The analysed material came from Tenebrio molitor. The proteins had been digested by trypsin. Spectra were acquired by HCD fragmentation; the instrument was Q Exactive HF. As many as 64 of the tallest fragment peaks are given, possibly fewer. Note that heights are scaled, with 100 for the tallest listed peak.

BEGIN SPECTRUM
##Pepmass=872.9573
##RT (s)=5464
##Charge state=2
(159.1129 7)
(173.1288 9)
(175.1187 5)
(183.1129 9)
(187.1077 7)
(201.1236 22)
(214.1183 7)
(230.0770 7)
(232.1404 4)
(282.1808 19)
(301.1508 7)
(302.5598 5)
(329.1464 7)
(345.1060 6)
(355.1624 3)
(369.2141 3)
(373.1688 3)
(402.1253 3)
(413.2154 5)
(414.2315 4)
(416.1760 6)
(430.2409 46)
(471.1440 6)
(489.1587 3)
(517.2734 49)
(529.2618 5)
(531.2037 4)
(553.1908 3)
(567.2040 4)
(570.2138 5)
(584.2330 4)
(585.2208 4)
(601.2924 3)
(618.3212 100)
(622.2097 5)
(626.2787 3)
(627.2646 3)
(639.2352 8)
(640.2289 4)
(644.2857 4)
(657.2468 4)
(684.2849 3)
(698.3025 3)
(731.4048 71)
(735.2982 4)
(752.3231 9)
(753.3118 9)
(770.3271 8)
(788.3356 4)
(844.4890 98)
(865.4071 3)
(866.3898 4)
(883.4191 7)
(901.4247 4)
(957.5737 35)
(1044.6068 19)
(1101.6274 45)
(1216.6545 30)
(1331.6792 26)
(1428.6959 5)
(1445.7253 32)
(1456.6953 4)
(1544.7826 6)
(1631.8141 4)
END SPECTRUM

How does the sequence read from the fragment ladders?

Precursor record: m/z 872.9573 | charge 2+ | neutral mass 1743.900 Da.

y ions: C-terminus first, starting mass water plus a proton (19.018):
y1 175.1187: +156.1009 = R
y2 232.1404: +57.0217 = G
y4 430.2409: +198.1005 = maybe P + T; order not shown
y5 517.2734: +87.0325 = S
y6 618.3212: +101.0478 = T
y7 731.4048: +113.0836 = L/I
y8 844.4890: +113.0842 = L/I
y9 957.5737: +113.0847 = L/I
y10 1044.6068: +87.0331 = S
y11 1101.6274: +57.0206 = G
y12 1216.6545: +115.0271 = D
y13 1331.6792: +115.0247 = D
y14 1445.7253: +114.0461 = N
y15 1544.7826: +99.0573 = V
y16 1631.8141: +87.0315 = S
Subtracting the last y ion from MH+: 113.09 = L/I

The b series goes from the N-terminus, and its starting value is a proton (1.007):
b2 201.1236: +200.1163 = maybe L/I + S, or T + V; order not shown
b4 414.2315: +213.1079 = maybe G + R, or N + V; order not shown
b5 529.2618: +115.0303 = D
b6 644.2857: +115.0239 = D
b8 788.3356: +144.0499 = maybe G + S; order not shown
b9 901.4247: +113.0891 = L/I

From these steps alone: LSVNDDGSLLLTS[198.1005]GR. Mass does not tell L from I, so L stands for either.

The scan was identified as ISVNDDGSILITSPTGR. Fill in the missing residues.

- PT: calculated 198.100, observed 198.1005
The peptide's calculated mass is 1743.900 Da.

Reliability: very strong, 99%
Explained peaks: y1+ = 175.12; y2+ = 232.14; y4+ = 430.24; y5+ = 517.27; y6+ = 618.32; y7+ = 731.40; y8+ = 844.49; y9+ = 957.57; y10+ = 1044.61; y11+ = 1101.63; y12+ = 1216.65; y13+ = 1331.68; y14+ = 1445.73; y15+ = 1544.78; y16+ = 1631.81; b2+ = 201.12; b4+ = 414.23; b5+ = 529.26; b6+ = 644.29; b8+ = 788.34; b9+ = 901.42; y4-NH3+ = 413.22; y6-NH3+ = 601.29; y14-NH3+ = 1428.70; b2-H2O+ = 183.11; b3-H2O+ = 282.18; b6-H2O+ = 626.28; b6-NH3+ = 627.26; b7-NH3+ = 684.28; b8-H2O+ = 770.33; b9-H2O+ = 883.42; a2+ = 173.13; internal-SV-CO = 159.11; internal-SV = 187.11; internal-VN = 214.12; internal-ND = 230.08; internal-SVN = 301.15; internal-VND = 329.15; internal-NDD = 345.11; internal-DGSI = 373.17; internal-NDDG = 402.13; internal-SVND = 416.18